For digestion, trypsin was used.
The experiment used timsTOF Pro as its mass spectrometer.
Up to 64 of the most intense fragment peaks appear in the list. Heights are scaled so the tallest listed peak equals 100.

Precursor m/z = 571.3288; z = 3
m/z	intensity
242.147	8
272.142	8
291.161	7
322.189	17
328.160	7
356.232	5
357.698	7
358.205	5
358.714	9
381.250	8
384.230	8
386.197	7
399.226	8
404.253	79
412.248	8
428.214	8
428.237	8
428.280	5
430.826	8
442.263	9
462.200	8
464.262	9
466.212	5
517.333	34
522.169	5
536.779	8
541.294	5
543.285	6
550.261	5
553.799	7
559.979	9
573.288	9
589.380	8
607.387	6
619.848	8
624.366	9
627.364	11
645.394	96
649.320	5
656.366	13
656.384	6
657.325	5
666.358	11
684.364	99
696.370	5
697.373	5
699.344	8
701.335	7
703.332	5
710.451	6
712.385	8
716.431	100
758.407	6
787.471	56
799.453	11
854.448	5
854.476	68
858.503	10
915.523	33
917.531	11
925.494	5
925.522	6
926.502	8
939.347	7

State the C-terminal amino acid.
Lysine, K.

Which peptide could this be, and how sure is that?
KQEGGALIGAAAGALLGSK 99%

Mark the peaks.
716.431: y8
684.364: b7
645.394: y7
404.253: y4
854.476: b9
787.471: y9
517.333: y5
915.523: y11
666.358: b7-H2O
858.503: y10
358.714: y8^2
399.226: b8^2
242.147: internal GAL
553.799: b13-H2O^2
291.161: y3
386.197: b3
925.522: b10
358.205: a3